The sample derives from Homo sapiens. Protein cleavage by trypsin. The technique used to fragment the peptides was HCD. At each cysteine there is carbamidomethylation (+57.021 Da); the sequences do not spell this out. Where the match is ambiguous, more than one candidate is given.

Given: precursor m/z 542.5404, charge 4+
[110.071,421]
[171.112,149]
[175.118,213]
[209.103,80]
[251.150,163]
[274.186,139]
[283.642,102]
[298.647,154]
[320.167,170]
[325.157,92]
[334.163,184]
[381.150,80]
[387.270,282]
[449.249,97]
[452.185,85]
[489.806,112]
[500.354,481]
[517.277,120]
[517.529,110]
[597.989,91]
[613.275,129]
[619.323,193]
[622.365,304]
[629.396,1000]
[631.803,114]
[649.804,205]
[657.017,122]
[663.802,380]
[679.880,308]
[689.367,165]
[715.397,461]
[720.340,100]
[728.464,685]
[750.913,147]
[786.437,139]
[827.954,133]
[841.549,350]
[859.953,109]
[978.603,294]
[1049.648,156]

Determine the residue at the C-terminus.
Arginine, R.

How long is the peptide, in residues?
20 residues long.

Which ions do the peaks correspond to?
| m/z | ion |
|---|---|
| 175.118 | y1 +R |
| 274.186 | y2 +V |
| 387.270 | y3 +L |
| 500.354 | y4 +L |
| 629.396 | y5 +E |
| 728.464 | y6 +V |
| 841.549 | y7 +I |
| 978.603 | y8 +H |
| 489.806 | y8++ |
| 1049.648 | y9 +A |
| 622.365 | y11++ +GH |
| 679.880 | y12++ +D |
| 715.397 | y13++ +A |
| 750.913 | y14++ +A |
| 786.437 | y15++ +A |
| 859.953 | y16++ +M(+15.99) |
| 619.323 | y17+++ +H |
| 657.017 | y18+++ +L |
| 689.367 | y19+++ +P |
| 517.277 | y19++++ |
| 449.249 | b4 |
| 298.647 | b5++ +M(+15.99) |
| 334.163 | b6++ +A |
| 663.802 | b13++ |
| 720.340 | b14++ +I |
| 827.954 | y16-CH4SO++ |
| 325.157 | b6-H2O++ |
| 171.112 | a2 |
| 209.103 | int(HA) |
| 251.150 | int(LH) |
| 381.150 | int(ADGH) |
| 110.071 | immonium H |
| 517.529 | y19++++ M+1 |

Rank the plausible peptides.
TPLHM(+15.99)AAADGHAHIVELLVR 99%